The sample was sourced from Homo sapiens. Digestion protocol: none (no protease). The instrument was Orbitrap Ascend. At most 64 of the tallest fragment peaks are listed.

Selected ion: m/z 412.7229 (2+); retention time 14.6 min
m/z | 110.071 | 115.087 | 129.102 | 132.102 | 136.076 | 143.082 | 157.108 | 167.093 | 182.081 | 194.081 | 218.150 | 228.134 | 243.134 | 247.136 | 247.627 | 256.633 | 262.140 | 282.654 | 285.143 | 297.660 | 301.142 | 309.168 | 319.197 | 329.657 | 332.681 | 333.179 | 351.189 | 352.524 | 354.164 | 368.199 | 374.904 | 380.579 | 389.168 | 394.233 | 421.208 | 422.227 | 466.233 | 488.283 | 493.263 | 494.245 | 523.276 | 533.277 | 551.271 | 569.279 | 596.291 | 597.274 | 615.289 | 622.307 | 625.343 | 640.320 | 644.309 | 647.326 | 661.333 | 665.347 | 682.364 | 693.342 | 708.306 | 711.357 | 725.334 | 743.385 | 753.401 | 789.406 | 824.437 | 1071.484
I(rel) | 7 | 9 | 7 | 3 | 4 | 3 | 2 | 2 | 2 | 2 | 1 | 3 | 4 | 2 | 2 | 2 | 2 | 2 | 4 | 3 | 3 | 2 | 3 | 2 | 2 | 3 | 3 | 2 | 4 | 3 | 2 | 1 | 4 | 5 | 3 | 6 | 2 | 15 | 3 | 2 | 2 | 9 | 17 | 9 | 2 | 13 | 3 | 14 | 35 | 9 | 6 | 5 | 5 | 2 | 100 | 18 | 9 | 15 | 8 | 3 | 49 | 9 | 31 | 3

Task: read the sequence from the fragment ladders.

Precursor m/z = 412.7229, charge = 2+, neutral mass = 823.431 Da.

y ions in order from the C-terminus, measured from water plus a proton (19.018):
y1 132.102: +113.084 = L/I
y? 488.283: +356.181 = a stretch that the mass alone does not identify
y? 625.343: +137.060 = H
y? 682.364: +57.021 = G
y? 753.401: +71.037 = A
Gap from the last y ion to MH+: 71.04 = A

Reading from the N-terminal end, the b series starts at a proton (1.007):
b2 143.082: +142.075 = maybe A + A
b? 493.263: +350.181 = a stretch that the mass alone does not identify
b? 693.342: +200.079 = a gap that may be A + E, or C + P (this step gives no order)
Subtracting water and the last b ion from MH+: 113.09 = L/I

Across the two ladders, b 493.263 to the complement of y 488.283: 156.10 = R

These singly charged ions give only part of the sequence: AAGHR[200.079]L. Read L as L or I.

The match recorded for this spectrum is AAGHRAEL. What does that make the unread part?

200.079 = AE (calculated 200.080)
Its calculated mass is 823.430 Da, and the precursor gives 823.431.

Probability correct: 98%
Peak identities: 110.07 -> Imm-H, 115.09 -> a2, 132.10 -> y1, 143.08 -> b2, 243.13 -> y2-H2O, 247.14 -> b5²⁺, 282.65 -> b6²⁺, 332.68 -> y6-H2O²⁺, 351.19 -> internal GHR, 368.20 -> y7-H2O²⁺, 422.23 -> internal AGHR, 488.28 -> y4, 493.26 -> b5, 494.25 -> internal HRAE, 625.34 -> y5, 665.35 -> a7, 682.36 -> y6, 693.34 -> b7, 753.40 -> y7, 824.44 -> precursor